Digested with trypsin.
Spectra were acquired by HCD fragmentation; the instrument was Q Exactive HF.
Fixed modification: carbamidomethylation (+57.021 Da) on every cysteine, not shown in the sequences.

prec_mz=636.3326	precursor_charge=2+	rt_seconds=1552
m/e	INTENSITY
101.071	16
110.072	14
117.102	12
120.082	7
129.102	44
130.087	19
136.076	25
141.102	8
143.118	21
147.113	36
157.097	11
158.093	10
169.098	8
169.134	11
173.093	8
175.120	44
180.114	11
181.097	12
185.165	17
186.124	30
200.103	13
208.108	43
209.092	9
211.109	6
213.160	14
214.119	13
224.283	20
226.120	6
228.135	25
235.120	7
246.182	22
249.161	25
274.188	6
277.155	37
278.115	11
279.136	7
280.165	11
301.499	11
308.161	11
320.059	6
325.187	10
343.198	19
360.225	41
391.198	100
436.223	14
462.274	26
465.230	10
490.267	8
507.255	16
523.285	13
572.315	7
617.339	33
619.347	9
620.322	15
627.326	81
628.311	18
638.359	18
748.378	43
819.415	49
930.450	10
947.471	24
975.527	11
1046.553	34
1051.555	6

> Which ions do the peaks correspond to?
175.120  y1 +R
274.188  y2 +V
617.339  y6
748.378  y7 +M
819.415  y8 +A
947.471  y9 +Q
1046.553  y10 +V
226.120  b2 +QP
325.187  b3 +V
158.093  y1-NH3
930.450  y9-NH3
465.230  y9-H2O^2+
208.108  b2-H2O
209.092  b2-NH3
308.161  b3-NH3
436.223  b4-NH3
507.255  b5-NH3
101.071  a1
627.326  precursor-H2O^2+

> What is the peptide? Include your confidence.
QPVQAMGQASVR (prob. 0.99)

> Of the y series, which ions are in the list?
y1, y2, y6, y7, y8, y9 and y10.

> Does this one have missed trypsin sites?
The peptide contains none.

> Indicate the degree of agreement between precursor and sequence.
Computed m/z 636.3299, giving +4.3 ppm error.